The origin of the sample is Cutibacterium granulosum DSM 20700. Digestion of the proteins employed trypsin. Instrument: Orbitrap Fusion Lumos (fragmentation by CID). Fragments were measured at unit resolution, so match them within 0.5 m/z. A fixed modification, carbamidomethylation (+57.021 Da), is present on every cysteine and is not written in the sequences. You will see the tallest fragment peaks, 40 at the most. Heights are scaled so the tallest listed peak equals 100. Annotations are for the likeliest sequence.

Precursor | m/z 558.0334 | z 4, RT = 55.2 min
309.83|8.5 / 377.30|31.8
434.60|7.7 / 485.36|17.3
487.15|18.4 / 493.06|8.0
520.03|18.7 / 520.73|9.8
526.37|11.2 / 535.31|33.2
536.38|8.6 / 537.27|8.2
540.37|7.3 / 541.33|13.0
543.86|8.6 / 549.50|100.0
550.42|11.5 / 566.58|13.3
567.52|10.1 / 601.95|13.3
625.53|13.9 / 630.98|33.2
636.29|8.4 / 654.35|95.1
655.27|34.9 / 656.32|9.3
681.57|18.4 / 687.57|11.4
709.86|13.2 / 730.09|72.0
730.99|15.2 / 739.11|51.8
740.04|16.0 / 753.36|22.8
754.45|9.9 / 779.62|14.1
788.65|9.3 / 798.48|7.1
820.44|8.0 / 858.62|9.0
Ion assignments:
377.30,b8++
434.60,b9++
485.36,b10++
493.06,y12+++
535.31,y4
536.38,y4 iso1
549.50,y9++
630.98,y10++
636.29,b7-H2O
654.35,b7
655.27,b7 iso1
681.57,y11++
739.11,y12++
753.36,b8
754.45,b8 iso1
788.65,y13++
798.48,b15++
Possible peptides: {"IHASSSAVDTYVNHLVCSLR": "90%"}
Calculated mass: 2228.1008 Da; Mass error: +1.7 ppm; Cleavages seen: 7 of 19; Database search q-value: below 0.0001; Order taken from the database: I1-A7, V12-L15, C17-R20